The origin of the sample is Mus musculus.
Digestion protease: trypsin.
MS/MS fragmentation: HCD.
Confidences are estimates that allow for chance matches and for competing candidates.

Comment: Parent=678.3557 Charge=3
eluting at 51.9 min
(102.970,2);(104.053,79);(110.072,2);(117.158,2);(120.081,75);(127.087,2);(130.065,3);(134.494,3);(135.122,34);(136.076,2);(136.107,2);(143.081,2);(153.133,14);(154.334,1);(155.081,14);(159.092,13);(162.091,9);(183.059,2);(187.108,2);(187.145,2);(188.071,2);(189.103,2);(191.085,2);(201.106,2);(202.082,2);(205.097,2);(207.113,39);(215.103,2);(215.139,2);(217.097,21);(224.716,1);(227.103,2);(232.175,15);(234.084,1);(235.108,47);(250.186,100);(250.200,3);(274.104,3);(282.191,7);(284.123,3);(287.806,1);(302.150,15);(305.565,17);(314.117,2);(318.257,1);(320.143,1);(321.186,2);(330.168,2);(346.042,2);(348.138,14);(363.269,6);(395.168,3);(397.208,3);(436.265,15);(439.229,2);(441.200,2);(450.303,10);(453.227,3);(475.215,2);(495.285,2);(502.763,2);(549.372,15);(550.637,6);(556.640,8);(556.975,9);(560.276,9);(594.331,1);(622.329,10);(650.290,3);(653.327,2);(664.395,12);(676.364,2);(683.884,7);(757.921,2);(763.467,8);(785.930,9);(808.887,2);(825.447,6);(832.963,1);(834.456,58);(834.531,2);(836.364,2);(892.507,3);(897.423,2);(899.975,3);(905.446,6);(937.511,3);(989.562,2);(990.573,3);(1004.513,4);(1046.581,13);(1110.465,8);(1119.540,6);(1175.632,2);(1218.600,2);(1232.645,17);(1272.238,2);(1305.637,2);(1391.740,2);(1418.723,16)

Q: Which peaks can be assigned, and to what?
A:
* 153.133 = y1 +K[Label:13C(6)]
* 250.186 = y2 +P
* 363.269 = y3 +L
* 450.303 = y4 +S
* 549.372 = y5 +V
* 664.395 = y6 +D
* 763.467 = y7 +V
* 892.507 = y8 +E
* 989.562 = y9 +P
* 495.285 = y9^2
* 1046.581 = y10 +G
* 1175.632 = y11 +E
* 1232.645 = y12 +G
* 683.884 = y13^2 +K[Label:13C(6)]
* 785.930 = y15^2 +GF
* 834.456 = y16^2 +P
* 556.640 = y16^3
* 899.975 = y17^2 +M
* 235.108 = b2 +FS
* 135.122 = y1-H2O
* 136.107 = y1-NH3
* 232.175 = y2-H2O
* 825.447 = y16-H2O^2
* 217.097 = b2-H2O
* 348.138 = b3-H2O
* 207.113 = a2
* 127.087 = internal-PG-CO
* 155.081 = internal-PG
* 187.108 = internal-VS
* 205.097 = internal-GF
* 215.103 = internal-VD
* 227.103 = internal-PE
* 282.191 = internal-FK[Label:13C(6)]
* 284.123 = internal-EGP
* 302.150 = internal-PGF
* 321.186 = internal-K[Label:13C(6)]GE
* 436.265 = internal-PGFK[Label:13C(6)]
* 441.200 = internal-PEVD
* 622.329 = internal-PGFK[Label:13C(6)]GE
* 104.053 = immonium M
* 120.081 = immonium F
* 556.975 = y16^3 isotope
* 990.573 = y9 isotope

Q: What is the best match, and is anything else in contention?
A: FSMPGFK[Label:13C(6)]GEGPEVDVSLPK[Label:13C(6)]
How sure: 99%
Alternative assignments: none